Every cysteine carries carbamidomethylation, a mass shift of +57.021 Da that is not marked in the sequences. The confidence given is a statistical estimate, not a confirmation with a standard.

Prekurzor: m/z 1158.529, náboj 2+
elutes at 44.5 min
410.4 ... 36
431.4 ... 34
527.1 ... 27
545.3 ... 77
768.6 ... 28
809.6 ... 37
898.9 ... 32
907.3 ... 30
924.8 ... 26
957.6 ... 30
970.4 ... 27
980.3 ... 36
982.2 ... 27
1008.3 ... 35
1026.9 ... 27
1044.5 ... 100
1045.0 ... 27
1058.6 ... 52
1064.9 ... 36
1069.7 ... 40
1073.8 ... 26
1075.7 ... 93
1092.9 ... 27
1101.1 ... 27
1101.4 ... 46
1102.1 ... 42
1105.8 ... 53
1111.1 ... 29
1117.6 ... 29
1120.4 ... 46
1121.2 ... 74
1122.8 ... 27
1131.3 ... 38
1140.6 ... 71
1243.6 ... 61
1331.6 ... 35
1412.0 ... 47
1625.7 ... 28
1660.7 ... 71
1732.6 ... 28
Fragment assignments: 431.4 [y(3)] | 545.3 [y(4)] | 809.6 [y(6)] | 924.8 [y(7)] | 1243.6 [y(10)] | 1660.7 [y(14)] | 1073.8 [b(11)] | 907.3 [y(7)-NH3]
Possible peptides: {"ALAESLASENSSMTDTYNQQR": "probable, 90%"}
Monoisotopic mass: 2315.0336 Da; Cleavages seen: 6 of 20; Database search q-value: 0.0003; Observed mass: 2315.043 Da; Residues whose order the peaks leave open: A1-A7, S8-S11, S12-T14, T16-Y17, Q19-R21

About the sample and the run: Biological source: Arabidopsis thaliana. Experimental condition: strain: Col-0; material: seedlings; time: 12 days growth; extract: Strep-Tactin affinity purification of TST-AGO1 complexes. Protein cleavage by trypsin. Fragmentation: CID; instrument: Orbitrap Fusion. The fragment scans are low resolution (about ±0.5 m/z).